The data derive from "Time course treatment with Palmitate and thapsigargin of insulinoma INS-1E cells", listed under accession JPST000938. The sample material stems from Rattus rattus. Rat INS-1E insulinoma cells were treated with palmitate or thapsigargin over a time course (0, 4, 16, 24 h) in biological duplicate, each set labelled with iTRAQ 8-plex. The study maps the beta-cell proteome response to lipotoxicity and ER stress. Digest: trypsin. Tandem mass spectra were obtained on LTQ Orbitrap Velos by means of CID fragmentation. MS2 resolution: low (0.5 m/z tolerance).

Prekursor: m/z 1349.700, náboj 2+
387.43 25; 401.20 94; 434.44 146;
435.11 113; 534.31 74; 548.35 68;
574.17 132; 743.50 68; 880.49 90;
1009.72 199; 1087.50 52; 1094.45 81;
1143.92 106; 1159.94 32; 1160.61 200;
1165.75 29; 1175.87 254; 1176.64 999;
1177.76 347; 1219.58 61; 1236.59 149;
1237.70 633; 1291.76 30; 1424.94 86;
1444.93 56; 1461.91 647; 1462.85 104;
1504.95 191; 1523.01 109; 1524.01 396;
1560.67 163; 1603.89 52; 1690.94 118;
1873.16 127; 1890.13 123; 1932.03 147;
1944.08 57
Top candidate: [+304.2054]-EVW[+31.9898]EELDGLDPNRFNPK[+304.2054]
Confidence: 85%
Alternative assignments: anything else (prob. 15%)
Modified residues: an iTRAQ 8-plex tag on the N-terminus, dioxidation on W3 and an iTRAQ 8-plex tag on K17; Molecular formula: C106[13C]14H184N30[15N]2O38; Calculated monoisotopic mass: 2697.3860 Da; Intensity explained: 62%; Bonds covered: 8 of 16; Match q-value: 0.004; Neutral mass: 2697.385 Da
Assignments: 548.35 -> y2+, 1176.64 -> y7+, 1291.76 -> y8+, 1461.91 -> y10+, 434.44 -> b1+, 880.49 -> b4+, 1009.72 -> b5+, 1237.70 -> b7+, 1523.01 -> b10+, 1890.13 -> b13+, 1159.94 -> y7-NH3+, 1444.93 -> y10-NH3+, 1219.58 -> b7-H2O+, 1504.95 -> b10-H2O+, 1873.16 -> b13-NH3+, 1177.76 -> y7+ M+1, 1462.85 -> y10+ M+1